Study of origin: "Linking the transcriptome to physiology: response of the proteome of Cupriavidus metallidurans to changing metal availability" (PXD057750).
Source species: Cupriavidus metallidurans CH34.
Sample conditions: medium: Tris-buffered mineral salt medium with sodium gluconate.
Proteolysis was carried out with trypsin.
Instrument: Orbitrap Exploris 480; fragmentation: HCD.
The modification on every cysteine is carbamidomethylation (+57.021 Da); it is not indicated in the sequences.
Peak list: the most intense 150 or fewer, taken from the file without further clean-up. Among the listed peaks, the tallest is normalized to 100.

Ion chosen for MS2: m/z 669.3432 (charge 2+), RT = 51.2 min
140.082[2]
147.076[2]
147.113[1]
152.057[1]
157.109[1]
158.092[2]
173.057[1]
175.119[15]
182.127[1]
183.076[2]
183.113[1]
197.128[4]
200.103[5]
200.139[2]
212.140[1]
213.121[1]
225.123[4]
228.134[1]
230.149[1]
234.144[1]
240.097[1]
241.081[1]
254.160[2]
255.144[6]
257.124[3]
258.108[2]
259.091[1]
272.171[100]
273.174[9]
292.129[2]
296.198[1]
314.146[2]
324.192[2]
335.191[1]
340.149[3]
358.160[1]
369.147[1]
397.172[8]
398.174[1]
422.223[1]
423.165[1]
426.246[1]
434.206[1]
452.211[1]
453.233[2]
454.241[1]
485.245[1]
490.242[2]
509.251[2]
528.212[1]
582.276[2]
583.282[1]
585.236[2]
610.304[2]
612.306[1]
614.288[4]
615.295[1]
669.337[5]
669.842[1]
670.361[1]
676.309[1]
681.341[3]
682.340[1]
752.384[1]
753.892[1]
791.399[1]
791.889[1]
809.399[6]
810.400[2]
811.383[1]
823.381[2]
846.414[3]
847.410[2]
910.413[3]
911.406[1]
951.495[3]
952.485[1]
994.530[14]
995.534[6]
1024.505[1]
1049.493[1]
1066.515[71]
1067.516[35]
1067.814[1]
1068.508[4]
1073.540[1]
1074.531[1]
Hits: {"(pyro)-QLVEEVNRDPR": 0.99}
Mods: cyclisation to pyroglutamate on the N-terminus; Error: -1.3 ppm; Explained intensity: 70%; Backbone bonds with an ion: 8 of 10; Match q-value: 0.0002; Source protein: Cyanophycin synthetase (cphA1, Q1LQI7); Residues: 320-330; Protein's organism: Cupriavidus metallidurans; Observed mass: 1336.672 Da; Order not fixed by the main ion series: Q1-L2, N7-R8
Annotation:
mz,ion
272.171,y2
1066.515,b9
1067.516,b9 isotope
175.119,y1
273.174,y2 isotope
255.144,y2-NH3
225.123,b2
197.128,a2
951.495,b8
681.341,b6
340.149,VEE-H2O internal
254.160,y2-H2O
324.192,b3
453.233,b4
582.276,b5
158.092,y1-NH3
485.245,VNRD internal
241.081,EE-H2O internal
259.091,EE internal
682.340,b6 isotope
157.109,y1-H2O
358.160,VEE internal
1049.493,b9-NH3
454.241,b4 isotope
583.282,b5 isotope
296.198,a3
Probably mixed in: AQNLSFADAM(ox)PR [z=2] - b2 200.103, b3 314.146, y4 490.242, y6 676.309, y7 823.381, y8 910.413